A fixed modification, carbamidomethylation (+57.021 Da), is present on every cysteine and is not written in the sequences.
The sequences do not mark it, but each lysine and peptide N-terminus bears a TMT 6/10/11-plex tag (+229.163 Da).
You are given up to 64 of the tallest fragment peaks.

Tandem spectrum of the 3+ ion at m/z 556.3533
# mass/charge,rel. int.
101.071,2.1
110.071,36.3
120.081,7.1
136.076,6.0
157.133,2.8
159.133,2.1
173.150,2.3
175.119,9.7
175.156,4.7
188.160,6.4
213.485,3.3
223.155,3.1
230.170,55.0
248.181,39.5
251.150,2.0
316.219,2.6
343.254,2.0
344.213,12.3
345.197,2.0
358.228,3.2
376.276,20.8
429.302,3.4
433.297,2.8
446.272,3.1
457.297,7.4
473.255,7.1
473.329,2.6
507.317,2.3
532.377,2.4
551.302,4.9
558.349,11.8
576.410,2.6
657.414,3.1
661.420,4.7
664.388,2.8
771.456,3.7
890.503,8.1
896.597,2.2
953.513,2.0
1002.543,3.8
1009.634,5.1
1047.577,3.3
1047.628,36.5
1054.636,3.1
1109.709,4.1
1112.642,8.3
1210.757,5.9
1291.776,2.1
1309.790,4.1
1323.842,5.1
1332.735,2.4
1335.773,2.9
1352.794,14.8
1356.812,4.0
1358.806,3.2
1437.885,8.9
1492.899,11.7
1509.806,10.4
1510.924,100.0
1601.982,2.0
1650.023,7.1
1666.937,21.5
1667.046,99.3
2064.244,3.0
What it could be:
* NLTVNYKK 0.90
PTMs: only the fixed ones
Molecular formula: C68[13C]12H134N15[15N]3O19
Precursor error: -0.3 ppm
Intensity explained: 36%
Cleavages seen: 6 of 7
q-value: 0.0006
Taxon: Homo sapiens
Neutral mass: 1666.038 Da
Order not fixed by the main ion series: Y6-K7
Ions assigned: 136.076 -> imm. Y; 230.170 -> intact tag; 316.219 -> a1; 344.213 -> b1; 376.276 -> y1; 429.302 -> a2; 457.297 -> b2; 558.349 -> b3; 657.414 -> b4; 771.456 -> b5; 896.597 -> y3; 1109.709 -> y5; 1210.757 -> y6; 1291.776 -> b7; 1323.842 -> y7; 1667.046 -> prec

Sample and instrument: Organism of origin: Homo sapiens. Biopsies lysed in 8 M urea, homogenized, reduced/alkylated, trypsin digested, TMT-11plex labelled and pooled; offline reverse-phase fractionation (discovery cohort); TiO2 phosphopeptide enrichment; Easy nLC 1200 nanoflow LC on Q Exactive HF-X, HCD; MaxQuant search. The sample: material: esophageal biopsy; multiplexed: Barrett's esophagus, paired adjacent normal and non-Barrett's control biopsies. The digestion used trypsin. For these measurements the instrument was Q Exactive HF-X. Fragments with a clear isotope pattern were recalculated as singly charged ions.